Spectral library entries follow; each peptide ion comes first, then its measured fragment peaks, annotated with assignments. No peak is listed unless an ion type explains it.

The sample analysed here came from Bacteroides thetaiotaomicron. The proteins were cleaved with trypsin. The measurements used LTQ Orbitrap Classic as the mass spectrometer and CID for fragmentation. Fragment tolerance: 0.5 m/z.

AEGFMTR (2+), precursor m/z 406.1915
611.41 [100] = y5+
397.29 [32] = precursor-H2O++
201.05 [27] = b2+
173.07 [12] = a2+
377.24 [6] = a4+
554.38 [5] = y4+
276.23 [4] = y2+
258.11 [3] = b3+
175.17 [3] = y1+
Chance of being right: 0.99

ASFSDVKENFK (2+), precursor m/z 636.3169
627.63 [100] = precursor-H2O++
557.56 [66] = y9++
601.09 [24] = y10++
764.50 [23] = y6+
484.04 [21] = y8++
665.40 [20] = y5+
966.57 [19] = y8+
879.48 [19] = y7+
537.32 [18] = y4+
765.57 [11] = y6+ isotope
408.39 [9] = y3+
967.51 [9] = y8+ isotope
864.47 [8] = b8+
880.52 [7] = y7+ isotope
978.48 [6] = b9+
1125.53 [6] = b10+
519.35 [6] = y4-H2O+
666.51 [5] = y5+ isotope
607.35 [5] = b6+
294.29 [4] = y2+
288.10 [4] = b3-H2O+
647.34 [4] = y5-H2O+
538.37 [4] = y4+ isotope
1113.54 [4] = y9+
865.51 [3] = b8+ isotope
746.42 [3] = y6-H2O+
862.53 [3] = y7-NH3+
949.54 [3] = y8-NH3+
382.84 [3] = y6++
861.54 [3] = y7-H2O+
391.26 [3] = y3-NH3+
979.49 [3] = b9+ isotope
393.29 [3] = b4+
948.53 [3] = y8-H2O+
1114.64 [2] = y9+ isotope
Chance of being right: 0.99

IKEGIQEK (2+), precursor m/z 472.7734
703.44 [100] = y6+
416.39 [35] = y7++
464.04 [29] = precursor-H2O++
574.45 [23] = y5+
685.41 [15] = y6-H2O+
242.19 [11] = b2+
371.27 [11] = b3+
704.50 [11] = y6+ isotope
798.51 [6] = b7+
387.34 [5] = y3-NH3+
814.50 [4] = y7-NH3+
831.52 [3] = y7+
404.35 [3] = y3+
541.33 [3] = b5+
428.44 [2] = b4+
669.47 [2] = b6+
815.67 [2] = y7-NH3+ isotope
686.55 [2] = y6-H2O+ isotope
372.40 [2] = b3+ isotope
575.52 [1] = y5+ isotope
Chance of being right: 0.99